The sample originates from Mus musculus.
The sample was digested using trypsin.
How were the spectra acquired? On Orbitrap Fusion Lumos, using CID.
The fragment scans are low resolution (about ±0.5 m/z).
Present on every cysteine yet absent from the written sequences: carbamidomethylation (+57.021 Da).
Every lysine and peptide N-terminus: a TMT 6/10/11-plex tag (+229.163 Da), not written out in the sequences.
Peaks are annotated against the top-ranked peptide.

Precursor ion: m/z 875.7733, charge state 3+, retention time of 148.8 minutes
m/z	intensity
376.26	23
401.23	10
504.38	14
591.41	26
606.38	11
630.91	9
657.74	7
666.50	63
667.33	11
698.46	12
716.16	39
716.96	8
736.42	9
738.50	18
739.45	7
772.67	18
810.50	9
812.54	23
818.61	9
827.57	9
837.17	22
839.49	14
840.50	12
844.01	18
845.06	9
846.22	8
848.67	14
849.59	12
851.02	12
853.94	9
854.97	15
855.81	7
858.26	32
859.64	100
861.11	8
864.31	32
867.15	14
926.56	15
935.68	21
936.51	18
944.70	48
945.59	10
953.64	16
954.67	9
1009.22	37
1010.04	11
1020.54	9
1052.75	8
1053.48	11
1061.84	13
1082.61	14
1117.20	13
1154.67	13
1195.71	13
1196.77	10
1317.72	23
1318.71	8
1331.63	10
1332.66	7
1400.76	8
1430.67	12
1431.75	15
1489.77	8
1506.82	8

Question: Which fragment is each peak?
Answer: y1 +K (376.26), y2 +Q (504.38), y3 +S (591.41), y4 +F (738.50), y5 +T (839.49), y6 +N (953.64), y7 +E (1082.61), y8 +L (1195.71), b4 (606.38), b10^2 (630.91), b11 +A (1331.63), b11^2 (666.50), b12 +V (1430.67), b12^2 (716.16), b13^2 +L (772.67), b14^2 +E (837.17), b16^2 +NT (944.70), b18^2 +FS (1061.84), b17-H2O^2 (1009.22), b18-H2O^2 (1052.75), y4+i (739.45), y6+i (954.67), y8+i (1196.77), b11+i (1332.66)

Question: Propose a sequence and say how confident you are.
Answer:
1) SDSSPEENGQAVLENTFSQK (near certain, 99%)

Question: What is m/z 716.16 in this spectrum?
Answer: The signal at m/z 716.16 is annotated b12^2: the first 12 residues (SDSSPEENGQAV), charge 2+.